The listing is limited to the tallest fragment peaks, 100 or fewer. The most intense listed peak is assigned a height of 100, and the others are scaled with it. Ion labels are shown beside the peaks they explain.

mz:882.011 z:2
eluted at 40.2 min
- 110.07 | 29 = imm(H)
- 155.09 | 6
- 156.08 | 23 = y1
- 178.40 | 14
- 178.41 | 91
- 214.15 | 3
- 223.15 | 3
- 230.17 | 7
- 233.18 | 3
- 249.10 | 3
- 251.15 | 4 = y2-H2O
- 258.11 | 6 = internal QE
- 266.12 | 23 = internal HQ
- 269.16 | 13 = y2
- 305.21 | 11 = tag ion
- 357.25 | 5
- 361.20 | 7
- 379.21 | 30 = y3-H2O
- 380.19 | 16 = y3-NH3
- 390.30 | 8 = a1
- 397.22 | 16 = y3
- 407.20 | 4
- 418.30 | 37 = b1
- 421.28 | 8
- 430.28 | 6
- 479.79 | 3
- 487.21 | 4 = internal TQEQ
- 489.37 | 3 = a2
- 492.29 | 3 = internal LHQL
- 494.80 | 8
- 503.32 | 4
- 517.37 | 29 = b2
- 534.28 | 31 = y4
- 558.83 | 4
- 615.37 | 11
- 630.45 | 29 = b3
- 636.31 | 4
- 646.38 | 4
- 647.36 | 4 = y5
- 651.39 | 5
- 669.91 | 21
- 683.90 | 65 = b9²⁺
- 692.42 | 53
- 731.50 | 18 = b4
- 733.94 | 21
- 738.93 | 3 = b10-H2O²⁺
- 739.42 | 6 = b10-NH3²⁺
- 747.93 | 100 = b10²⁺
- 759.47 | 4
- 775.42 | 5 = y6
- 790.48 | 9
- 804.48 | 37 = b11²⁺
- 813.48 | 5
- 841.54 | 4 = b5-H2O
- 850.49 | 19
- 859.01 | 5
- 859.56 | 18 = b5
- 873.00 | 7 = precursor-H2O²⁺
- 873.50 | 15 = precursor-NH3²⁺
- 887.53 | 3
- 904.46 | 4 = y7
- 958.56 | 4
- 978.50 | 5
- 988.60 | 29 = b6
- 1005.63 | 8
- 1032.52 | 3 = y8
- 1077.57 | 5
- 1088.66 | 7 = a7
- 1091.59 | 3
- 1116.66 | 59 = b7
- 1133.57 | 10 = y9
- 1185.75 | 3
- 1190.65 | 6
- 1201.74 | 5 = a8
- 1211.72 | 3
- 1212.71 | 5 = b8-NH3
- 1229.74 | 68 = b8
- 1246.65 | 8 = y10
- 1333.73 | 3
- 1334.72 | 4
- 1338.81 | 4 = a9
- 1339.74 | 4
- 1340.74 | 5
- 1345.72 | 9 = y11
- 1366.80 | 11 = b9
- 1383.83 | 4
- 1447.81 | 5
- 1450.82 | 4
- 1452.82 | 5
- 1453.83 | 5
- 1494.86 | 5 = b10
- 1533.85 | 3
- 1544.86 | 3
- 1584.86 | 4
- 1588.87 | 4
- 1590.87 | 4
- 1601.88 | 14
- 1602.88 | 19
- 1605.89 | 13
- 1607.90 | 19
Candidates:
1) (tmtpro)-LVLTQEQLHQLH	0.99
Molecular formula: C73[13C]7H132N20[15N]2O22
Calculated mass: 1762.0062 Da
Bonds covered: 11 of 11
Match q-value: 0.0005
Protein match: Dynactin subunit 1 (DCTN1, Q14203)
Position in protein: 1262-1273
Taxon: Homo sapiens
Precursor neutral mass: 1762.007 Da
Termini: one end was not made by the enzyme

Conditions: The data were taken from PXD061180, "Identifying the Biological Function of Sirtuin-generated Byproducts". Sample source (organism): Homo sapiens. Digest: trypsin. The spectra come from Orbitrap Fusion Lumos, and fragmentation was by HCD.